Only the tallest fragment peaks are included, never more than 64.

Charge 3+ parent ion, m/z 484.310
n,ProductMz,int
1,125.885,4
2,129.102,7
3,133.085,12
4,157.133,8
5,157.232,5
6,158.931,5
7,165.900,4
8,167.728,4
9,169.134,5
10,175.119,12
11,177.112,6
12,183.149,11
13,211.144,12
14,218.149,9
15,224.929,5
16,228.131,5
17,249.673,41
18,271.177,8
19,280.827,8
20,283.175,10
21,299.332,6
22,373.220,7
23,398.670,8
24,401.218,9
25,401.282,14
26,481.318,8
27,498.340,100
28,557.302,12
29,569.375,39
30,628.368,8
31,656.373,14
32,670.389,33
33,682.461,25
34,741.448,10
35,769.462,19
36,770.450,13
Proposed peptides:
#1 IPVGFVGVLAPLIR: 99%
Modifications: none | Bonds covered: 7 of 13 | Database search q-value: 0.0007 | Neutral mass: 1449.908 Da
Fragment matches: 175.12: y1 | 401.28: y3 | 498.34: y4 | 249.67: y4²⁺ | 569.38: y5 | 682.46: y6 | 211.14: b2 | 670.39: b7 | 769.46: b8 | 271.18: y2-NH3 | 481.32: y4-NH3 | 183.15: a2 | 401.22: internal PVGF

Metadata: Experimental condition: organism: Cuerna striata; material: spermatostyles (pooled from several males); extract: SDS-PAGE gel slice, in-gel tryptic digest; fraction: gel slice 2. Proteolytic enzyme: trypsin. Analysis was carried out on Orbitrap Fusion Lumos.